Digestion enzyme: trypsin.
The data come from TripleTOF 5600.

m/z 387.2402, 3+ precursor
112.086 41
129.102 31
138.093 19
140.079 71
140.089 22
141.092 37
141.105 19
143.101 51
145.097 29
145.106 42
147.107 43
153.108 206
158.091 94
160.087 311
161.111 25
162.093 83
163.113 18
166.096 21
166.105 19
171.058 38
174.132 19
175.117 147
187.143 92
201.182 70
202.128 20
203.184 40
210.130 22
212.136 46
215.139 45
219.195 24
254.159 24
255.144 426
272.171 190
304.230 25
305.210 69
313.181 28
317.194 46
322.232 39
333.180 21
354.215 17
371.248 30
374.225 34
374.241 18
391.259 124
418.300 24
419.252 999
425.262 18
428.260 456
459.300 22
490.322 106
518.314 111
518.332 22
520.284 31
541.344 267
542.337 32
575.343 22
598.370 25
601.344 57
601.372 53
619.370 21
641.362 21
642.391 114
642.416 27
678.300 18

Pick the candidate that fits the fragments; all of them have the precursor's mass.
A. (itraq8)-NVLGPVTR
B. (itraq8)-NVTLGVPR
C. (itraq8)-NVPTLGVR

Choose B, (itraq8)-NVTLGVPR. Series b and y, matched ions: 4 for A, 7 for B and 4 for C.

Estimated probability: 99%
Assignments:
419.252 → b1
428.260 → y4
255.144 → y2-NH3
541.344 → y5
272.171 → y2
175.117 → y1
391.259 → a1
642.391 → y6
158.091 → y1-NH3
187.143 → TL-CO internal
305.210 → cleaved tag
215.139 → TL internal
112.086 → immonium R-NH3
254.159 → y2-H2O
619.370 → b3
354.215 → y3-NH3